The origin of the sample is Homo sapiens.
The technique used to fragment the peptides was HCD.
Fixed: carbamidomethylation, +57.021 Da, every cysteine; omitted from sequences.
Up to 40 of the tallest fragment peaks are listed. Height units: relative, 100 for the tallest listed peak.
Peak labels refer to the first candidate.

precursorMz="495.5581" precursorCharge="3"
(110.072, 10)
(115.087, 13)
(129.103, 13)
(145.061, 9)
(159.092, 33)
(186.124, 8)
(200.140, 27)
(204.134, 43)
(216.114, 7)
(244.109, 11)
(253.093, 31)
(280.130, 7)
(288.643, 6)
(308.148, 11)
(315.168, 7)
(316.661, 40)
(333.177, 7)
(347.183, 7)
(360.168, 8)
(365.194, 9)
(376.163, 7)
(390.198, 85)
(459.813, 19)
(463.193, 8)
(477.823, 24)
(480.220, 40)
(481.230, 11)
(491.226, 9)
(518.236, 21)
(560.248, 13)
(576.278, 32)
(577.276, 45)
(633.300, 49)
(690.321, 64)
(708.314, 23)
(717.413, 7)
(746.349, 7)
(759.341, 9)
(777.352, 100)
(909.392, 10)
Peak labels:
y2 204.134
y3 333.177
y4 390.198
y5 576.278
y5++ 288.643
y6 633.300
y7 690.321
y8 777.352
b3 365.194
b4 480.220
b5 577.276
b6 708.314
b9 909.392
y1-H2O 129.103
y2-H2O 186.124
y3-H2O 315.168
y6-H2O++ 308.148
y8-H2O 759.341
b3-H2O 347.183
b4-NH3 463.193
b5-NH3 560.248
a2 200.140
internal-SG 145.061
internal-GW-CO 216.114
internal-GW 244.109
internal-HD 253.093
imm(H) 110.072
imm(W) 159.092
Candidate: NLHDPMSGGWGEGK
Estimated confidence: 99%
Next best: -
Modified residues: none
Formula: C63H93N19O21S
Calculated monoisotopic mass: 1483.6514 Da
Precursor mass error: +0.7 ppm
Matched intensity: 81%
Precursor neutral mass: 1483.652 Da
Order not fixed by the main ion series: N1-H3, G13-K14